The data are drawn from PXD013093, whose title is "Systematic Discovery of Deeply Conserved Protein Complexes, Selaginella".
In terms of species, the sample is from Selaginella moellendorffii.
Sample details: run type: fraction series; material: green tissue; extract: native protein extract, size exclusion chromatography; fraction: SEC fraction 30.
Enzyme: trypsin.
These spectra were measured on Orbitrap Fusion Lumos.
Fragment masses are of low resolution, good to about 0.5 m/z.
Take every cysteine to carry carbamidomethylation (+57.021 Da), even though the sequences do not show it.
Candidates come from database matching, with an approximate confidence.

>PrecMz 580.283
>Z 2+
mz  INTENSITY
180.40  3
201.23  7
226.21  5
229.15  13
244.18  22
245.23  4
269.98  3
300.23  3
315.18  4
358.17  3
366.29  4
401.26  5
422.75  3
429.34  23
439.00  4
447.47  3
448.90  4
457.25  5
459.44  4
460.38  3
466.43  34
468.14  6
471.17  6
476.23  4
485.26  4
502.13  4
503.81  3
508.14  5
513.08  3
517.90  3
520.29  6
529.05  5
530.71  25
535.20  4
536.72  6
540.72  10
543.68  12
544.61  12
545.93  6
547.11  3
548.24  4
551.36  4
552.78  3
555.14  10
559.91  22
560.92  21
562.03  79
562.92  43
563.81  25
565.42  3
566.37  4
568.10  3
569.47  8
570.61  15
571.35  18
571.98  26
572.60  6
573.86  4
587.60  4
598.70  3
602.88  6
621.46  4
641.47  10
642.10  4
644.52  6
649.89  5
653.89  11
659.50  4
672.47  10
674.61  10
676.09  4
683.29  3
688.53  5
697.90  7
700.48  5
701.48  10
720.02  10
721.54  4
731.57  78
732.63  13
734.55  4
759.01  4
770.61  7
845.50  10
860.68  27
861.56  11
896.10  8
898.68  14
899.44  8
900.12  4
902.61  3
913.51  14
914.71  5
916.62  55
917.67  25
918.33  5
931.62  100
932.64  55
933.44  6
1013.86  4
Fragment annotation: y10 at 931.62, y8 at 731.57, y10+i at 932.64, b10 at 916.62, y10(2+) at 466.43, y9 at 860.68, b10+i at 917.67, b4 at 429.34, y2 at 244.18, precursor-18(2+) at 571.35, b10-18 at 898.68, y10-18 at 913.51, y8+i at 732.63, b2 at 229.15, y9+i at 861.56, b9 at 845.50, b7 at 701.48, y7 at 674.61, y6-18 at 569.47, a2 at 201.23, a4 at 401.26, y6 at 587.60, y5 at 459.44, b3 at 300.23
Proposed sequence: VEAEGSQSGAPK, probability 99%
Calculated mass: 1158.5517 Da; Bonds covered: 8 of 11; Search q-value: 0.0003; Observed mass: 1158.551 Da; Stretches of unproven order: V1-E2, S8-G9, P11-K12